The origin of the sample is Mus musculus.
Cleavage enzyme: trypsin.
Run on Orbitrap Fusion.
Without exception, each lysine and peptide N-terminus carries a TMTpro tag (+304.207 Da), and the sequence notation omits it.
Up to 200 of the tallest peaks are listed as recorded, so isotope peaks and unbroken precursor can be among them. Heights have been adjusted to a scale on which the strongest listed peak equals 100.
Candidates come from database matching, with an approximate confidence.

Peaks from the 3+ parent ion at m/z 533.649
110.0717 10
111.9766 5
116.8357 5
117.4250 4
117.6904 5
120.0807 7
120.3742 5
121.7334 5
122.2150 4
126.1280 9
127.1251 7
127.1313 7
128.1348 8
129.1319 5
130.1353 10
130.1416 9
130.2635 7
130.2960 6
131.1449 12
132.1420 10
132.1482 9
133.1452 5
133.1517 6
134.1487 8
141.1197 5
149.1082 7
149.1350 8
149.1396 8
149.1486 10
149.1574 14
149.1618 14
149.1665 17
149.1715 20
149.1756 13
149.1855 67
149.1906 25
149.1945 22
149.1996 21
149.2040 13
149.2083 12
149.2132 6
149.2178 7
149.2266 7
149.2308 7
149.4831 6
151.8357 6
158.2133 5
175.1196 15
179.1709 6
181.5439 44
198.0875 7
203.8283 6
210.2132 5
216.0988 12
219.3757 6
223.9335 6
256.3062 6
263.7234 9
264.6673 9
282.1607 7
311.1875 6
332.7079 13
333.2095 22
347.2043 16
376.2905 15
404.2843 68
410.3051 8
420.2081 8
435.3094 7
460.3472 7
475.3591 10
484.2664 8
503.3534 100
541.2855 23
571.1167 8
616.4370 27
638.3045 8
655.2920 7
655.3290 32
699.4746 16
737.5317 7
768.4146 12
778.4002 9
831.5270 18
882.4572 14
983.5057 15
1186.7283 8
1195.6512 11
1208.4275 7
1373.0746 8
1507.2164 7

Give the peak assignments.
110.0717 (immonium H), 126.1280 (tag reporter), 127.1251 (tag reporter), 127.1313 (tag reporter), 128.1348 (tag reporter), 129.1319 (tag reporter), 130.1353 (tag reporter), 130.1416 (tag reporter), 131.1449 (tag reporter), 132.1420 (tag reporter), 132.1482 (tag reporter), 133.1452 (tag reporter), 133.1517 (tag reporter), 134.1487 (tag reporter), 175.1196 (y1), 198.0875 (TN-H2O internal), 216.0988 (TN internal), 347.2043 (y3), 376.2905 (a1), 404.2843 (b1), 475.3591 (a2), 484.2664 (y4), 503.3534 (b2), 541.2855 (y5), 616.4370 (b3), 638.3045 (y6-NH3), 655.3290 (y6), 699.4746 (b4-H2O), 768.4146 (y7), 831.5270 (b5), 882.4572 (y8), 983.5057 (y9), 1195.6512 (y11)

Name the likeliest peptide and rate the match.
VVITNLNGHTAR
Match confidence: confident, 99%
Also possible: none close